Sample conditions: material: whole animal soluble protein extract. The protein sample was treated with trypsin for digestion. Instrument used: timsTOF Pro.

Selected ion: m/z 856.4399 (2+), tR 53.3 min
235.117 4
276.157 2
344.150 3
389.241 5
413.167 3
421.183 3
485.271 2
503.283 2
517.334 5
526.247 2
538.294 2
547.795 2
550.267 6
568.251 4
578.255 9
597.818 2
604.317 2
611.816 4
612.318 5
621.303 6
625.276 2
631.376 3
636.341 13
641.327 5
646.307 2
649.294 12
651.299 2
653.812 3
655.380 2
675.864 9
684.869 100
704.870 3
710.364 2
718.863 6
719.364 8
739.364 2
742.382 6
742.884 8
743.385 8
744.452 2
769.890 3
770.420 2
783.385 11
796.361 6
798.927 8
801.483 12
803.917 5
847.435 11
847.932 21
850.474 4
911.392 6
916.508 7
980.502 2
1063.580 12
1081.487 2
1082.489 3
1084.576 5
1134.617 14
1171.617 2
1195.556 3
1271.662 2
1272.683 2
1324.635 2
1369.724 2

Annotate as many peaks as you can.
276.16 -> y2 +EK | 389.24 -> y3 +L | 517.33 -> y4 +K | 631.38 -> y5 +N | 744.45 -> y6 +L | 801.48 -> y7 +G | 916.51 -> y8 +D | 1063.58 -> y9 +F | 1134.62 -> y10 +A | 1271.66 -> y11 +H | 636.34 -> y11(2+) | 684.87 -> y12(2+) +P | 742.38 -> y13(2+) +D | 798.93 -> y14(2+) +I | 344.15 -> b3 +DID | 578.26 -> b5 +PH | 649.29 -> b6 +A | 796.36 -> b7 +F | 911.39 -> b8 +D | 1081.49 -> b10 +GL | 1195.56 -> b11 +N | 718.86 -> b13(2+) +KL | 783.39 -> b14(2+) +E | 675.86 -> y12-18(2+) | 653.81 -> b12-17(2+) | 621.30 -> a6 | 847.44 -> precursor-18(2+) | 847.93 -> precursor-17(2+) | 235.12 -> int PH | 421.18 -> int DPHA | 485.27 -> int NKLE | 568.25 -> int PHAFD | 625.28 -> int PHAFDG | 719.36 -> b13(2+) M+1 | 742.88 -> y13(2+) M+1 | 743.39 -> y13(2+) M+2

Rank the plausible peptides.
{"DIDPHAFDGLNKLEK": "99%"}

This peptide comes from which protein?
Uncharacterized protein (XAT740_LOCUS20247, A0A814RV04, Adineta ricciae), residues 288 to 302; the same sequence is also encoded elsewhere (other genes: 2).

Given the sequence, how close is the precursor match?
A theoretical m/z of 856.4361 puts the error at +4.4 ppm.

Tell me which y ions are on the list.
y2, y3, y4, y5, y6, y7, y8, y9, y10, y11, y12, y13 and y14.